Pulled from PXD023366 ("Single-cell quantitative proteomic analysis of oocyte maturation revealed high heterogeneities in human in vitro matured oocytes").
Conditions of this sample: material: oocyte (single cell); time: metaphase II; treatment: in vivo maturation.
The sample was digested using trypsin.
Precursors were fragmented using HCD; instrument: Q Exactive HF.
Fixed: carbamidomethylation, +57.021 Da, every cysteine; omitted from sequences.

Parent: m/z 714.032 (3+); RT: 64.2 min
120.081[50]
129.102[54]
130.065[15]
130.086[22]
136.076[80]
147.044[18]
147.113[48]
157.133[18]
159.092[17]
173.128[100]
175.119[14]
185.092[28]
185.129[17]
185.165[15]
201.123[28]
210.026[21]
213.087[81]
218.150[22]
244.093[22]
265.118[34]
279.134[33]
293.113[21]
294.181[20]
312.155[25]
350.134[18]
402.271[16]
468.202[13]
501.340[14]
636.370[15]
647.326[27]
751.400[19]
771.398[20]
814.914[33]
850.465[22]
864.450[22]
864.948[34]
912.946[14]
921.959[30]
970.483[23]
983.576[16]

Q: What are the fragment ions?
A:
mz,ion
173.13,a2
213.09,PD internal
129.10,y1-H2O
120.08,imm F
147.11,y1
864.95,y15(2+)+i
814.91,y14(2+)
921.96,y16(2+)
201.12,b2
185.09,PD-CO internal
647.33,y17(3+)
312.16,PDV internal
970.48,y17(2+)
864.45,y15(2+)
130.09,y1-NH3
850.47,y7
294.18,y2
751.40,y6
636.37,y5
912.95,y16-H2O(2+)

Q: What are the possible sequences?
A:
* SLPDVSATDFEKVDLTQFK [0.99]